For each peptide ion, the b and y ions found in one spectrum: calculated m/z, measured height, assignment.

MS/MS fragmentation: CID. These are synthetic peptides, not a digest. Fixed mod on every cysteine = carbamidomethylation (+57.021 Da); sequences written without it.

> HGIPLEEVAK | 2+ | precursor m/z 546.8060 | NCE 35
195.088=0.220 <b2+>;
218.150=0.030 <y2+>;
259.658=0.010 <b5++>;
288.155=0.020 <y5++>;
308.172=0.360 <b3+>;
317.218=0.050 <y3+>;
388.701=0.040 <b7++>;
393.224=0.020 <y7++>;
405.224=0.030 <b4+>;
438.235=0.040 <b8++>;
446.261=0.110 <y4+>;
449.766=0.020 <y8++>;
473.753=0.040 <b9++>;
518.309=0.130 <b5+>;
575.304=0.030 <y5+>;
647.351=0.110 <b6+>;
688.388=0.030 <y6+>;
776.394=0.090 <b7+>;
785.440=1.000 <y7+>;
875.462=0.080 <b8+>;
898.524=0.130 <y8+>;
946.499=0.100 <b9+>;
955.546=0.190 <y9+>

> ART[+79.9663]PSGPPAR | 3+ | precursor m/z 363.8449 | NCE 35
175.119=0.030 <y1+>;
220.634=0.990 <y4++>;
228.146=0.030 <b2+>;
246.156=0.030 <y2+>;
249.145=0.920 <y5++>;
253.610=0.020 <b4++>;
292.661=0.030 <y6++>;
297.126=0.570 <b5++>;
325.637=0.540 <b6++>;
341.188=0.250 <y7++>;
343.209=1.000 <y3+>;
374.163=0.170 <b7++>;
409.160=0.130 <b3+>;
422.689=0.020 <b8++>;
431.695=0.010 <y8++>;
440.262=0.720 <y4+>;
458.208=0.020 <b9++>;
497.283=0.690 <y5+>;
506.212=0.020 <b4+>;
509.745=0.010 <y9++>;
584.315=0.010 <y6+>;
593.244=0.200 <b5+>;
650.266=0.250 <b6+>

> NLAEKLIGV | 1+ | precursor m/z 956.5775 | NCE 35
299.171=0.020 <b3+>;
428.214=0.090 <b4+>;
529.371=0.030 <y5+>;
556.309=0.090 <b5+>;
658.413=0.030 <y6+>;
669.393=0.410 <b6+>;
729.451=0.030 <y7+>;
782.477=1.000 <b7+>;
839.499=0.230 <b8+>

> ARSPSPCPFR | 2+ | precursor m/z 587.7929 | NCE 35
175.119=0.083 <y1+>;
228.146=0.167 <b2+>;
298.661=0.042 <b6++>;
315.178=0.125 <b3+>;
322.187=0.083 <y2+>;
338.665=0.083 <y5++>;
378.677=0.014 <b7++>;
382.181=0.028 <y6++>;
419.240=0.139 <y3+>;
427.203=0.056 <b8++>;
430.708=0.056 <y7++>;
474.224=0.125 <y8++>;
499.262=0.181 <b5+>;
500.737=0.069 <b9++>;
552.274=0.125 <y9++>;
579.271=1.000 <y4+>;
596.315=0.028 <b6+>;
676.324=0.250 <y5+>;
756.346=0.389 <b7+>;
763.356=0.083 <y6+>;
853.398=0.042 <b8+>;
860.408=0.694 <y7+>;
947.440=0.667 <y8+>;
1000.467=0.306 <b9+>

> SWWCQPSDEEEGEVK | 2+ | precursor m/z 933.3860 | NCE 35
274.119=0.030 <b2+>;
432.245=0.030 <y4+>;
460.198=0.080 <b3+>;
559.746=0.010 <y10++>;
561.288=0.040 <y5+>;
620.229=0.070 <b4+>;
690.330=0.040 <y6+>;
703.791=0.030 <y12++>;
748.287=0.180 <b5+>;
796.830=0.430 <y13++>;
819.373=0.060 <y7+>;
845.340=0.030 <b6+>;
889.870=0.040 <y14++>;
1021.432=0.040 <y9+>;
1047.399=0.020 <b8+>;
1118.485=1.000 <y10+>;
1176.442=0.020 <b9+>;
1246.543=0.130 <y11+>;
1305.484=0.020 <b10+>;
1406.574=0.150 <y12+>;
1434.527=0.030 <b11+>;
1592.653=0.030 <y13+>;
1620.591=0.030 <b13+>;
1719.659=0.030 <b14+>

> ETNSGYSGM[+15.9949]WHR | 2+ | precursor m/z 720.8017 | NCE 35
312.178=0.162 <y2+>;
432.173=0.054 <b4+>;
476.708=0.054 <y7++>;
489.194=0.054 <b5+>;
498.257=0.189 <y3+>;
505.219=0.108 <y8++>;
548.735=0.162 <y9++>;
605.757=0.703 <y10++>;
633.746=0.027 <b11++>;
645.293=0.081 <y4+>;
652.257=0.108 <b6+>;
656.280=0.378 <y11++>;
702.314=1.000 <y5+>;
789.346=0.784 <y6+>;
796.311=0.054 <b8+>;
952.409=0.270 <y7+>;
1009.431=0.406 <y8+>;
1096.463=0.189 <y9+>;
1129.426=0.054 <b10+>;
1210.506=0.054 <y10+>;
1266.484=0.162 <b11+>

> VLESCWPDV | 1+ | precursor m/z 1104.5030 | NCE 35
330.166=0.040 <y3+>;
429.234=0.020 <b4+>;
516.245=0.210 <y4+>;
589.265=0.050 <b5+>;
676.276=0.090 <y5+>;
763.308=0.080 <y6+>;
775.344=1.000 <b6+>;
872.397=0.040 <b7+>;
892.351=0.040 <y7+>;
987.424=0.140 <b8+>;
1005.435=0.020 <y8+>

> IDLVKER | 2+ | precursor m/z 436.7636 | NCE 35
175.119=0.180 <y1+>;
229.118=0.190 <b2+>;
266.166=0.010 <y4++>;
304.162=0.130 <y2+>;
322.708=1.000 <y5++>;
342.202=0.240 <b3+>;
380.222=0.750 <y6++>;
432.257=0.270 <y3+>;
441.271=0.010 <b4+>;
531.325=0.530 <y4+>;
644.409=0.500 <y5+>;
698.408=0.060 <b6+>;
759.436=0.180 <y6+>

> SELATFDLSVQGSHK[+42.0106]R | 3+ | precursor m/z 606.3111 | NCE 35
217.082=0.110 <b2+>;
330.166=0.060 <b3+>;
401.203=0.040 <b4+>;
470.752=0.010 <y8++>;
502.251=0.020 <b5+>;
527.294=0.010 <y9++>;
584.807=0.060 <y10++>;
658.341=0.110 <y11++>;
708.865=0.340 <y12++>;
744.384=0.500 <y13++>;
800.926=1.000 <y14++>

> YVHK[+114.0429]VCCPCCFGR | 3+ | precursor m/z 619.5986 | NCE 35
200.603=0.031 <b3++>;
232.140=0.047 <y2+>;
263.139=0.062 <b2+>;
270.123=0.016 <y4++>;
350.139=0.016 <y5++>;
371.206=0.062 <b5++>;
379.209=0.094 <y3+>;
398.665=0.469 <y6++>;
400.198=0.250 <b3+>;
451.221=0.156 <b6++>;
478.680=0.156 <y7++>;
531.236=0.516 <b7++>;
539.240=0.234 <y4+>;
558.696=0.250 <y8++>;
579.763=0.078 <b8++>;
608.230=0.359 <y9++>;
642.336=0.109 <b4+>;
659.778=0.078 <b9++>;
699.270=0.156 <y5+>;
729.299=0.484 <y10++>;
739.793=0.047 <b10++>;
741.404=0.266 <b5+>;
796.323=1.000 <y6+>;
797.828=0.969 <y11++>;
813.328=0.078 <b11++>;
847.363=0.062 <y12++>;
901.435=0.094 <b6+>;
956.354=0.172 <y7+>;
1061.466=0.125 <b7+>;
1116.384=0.031 <y8+>

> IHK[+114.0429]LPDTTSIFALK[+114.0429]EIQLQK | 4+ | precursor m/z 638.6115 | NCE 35
202.796=0.010 <b4+++>;
235.147=0.030 <b5+++>;
247.148=0.010 <b3++>;
251.150=0.140 <b2+>;
258.661=0.040 <y4++>;
273.489=0.020 <b6+++>;
275.171=0.050 <y2+>;
303.690=0.110 <b4++>;
315.203=0.030 <y5++>;
334.198=0.020 <y7+++>;
352.216=0.060 <b5++>;
369.865=0.030 <b9+++>;
371.892=0.050 <y8+++>;
379.724=0.020 <y6++>;
388.255=0.160 <y3+>;
395.571=0.050 <y9+++>;
409.730=0.240 <b6++>;
444.594=0.020 <y10+++>;
456.582=0.030 <b11+++>;
460.253=0.110 <b7++>;
480.261=0.100 <b12+++>;
482.289=0.040 <y11+++>;
493.288=0.150 <b3+>;
500.793=0.150 <y7++>;
510.777=0.280 <b8++>;
516.314=0.230 <y4+>;
517.956=0.060 <b13+++>;
544.982=0.120 <y13+++>;
554.293=0.130 <b9++>;
557.335=0.360 <y8++>;
578.665=0.100 <y14+++>;
592.854=0.370 <y9++>;
598.668=0.130 <b14+++>;
606.372=0.510 <b4+>;
610.835=0.930 <b10++>;
617.007=0.220 <y15+++>;
629.398=1.000 <y5+>;
641.683=0.020 <b15+++>;
649.358=0.220 <y16+++>;
666.388=0.450 <y10++>;
679.377=0.070 <b16+++>;
684.370=0.240 <b11++>;
687.053=0.140 <y17+++>;
703.425=0.110 <b5+>;
719.888=0.310 <b12++>;
722.064=0.140 <b17+++>;
722.930=0.220 <y11++>;
758.441=0.310 <y6+>;
759.758=0.290 <b18+++>;
766.446=0.670 <y12++>;
767.765=0.620 <y18+++>;
776.430=0.390 <b13++>;
802.444=0.080 <b19+++>;
813.452=0.210 <y19+++>;
816.970=0.340 <y13++>;
818.452=0.140 <b6+>;
867.493=0.580 <y14++>;
897.499=0.090 <b14++>;
919.500=0.050 <b7+>;
925.007=0.150 <y15++>;
962.020=0.170 <b15++>;
973.533=0.210 <y16++>;
1000.579=0.060 <y7+>;
1018.562=0.080 <b16++>;
1020.547=0.020 <b8+>;
1030.075=0.030 <y17++>;
1082.592=0.070 <b17++>;
1107.579=0.010 <b9+>;
1113.663=0.090 <y8+>;
1139.134=0.030 <b18++>;
1219.674=0.010 <y19++>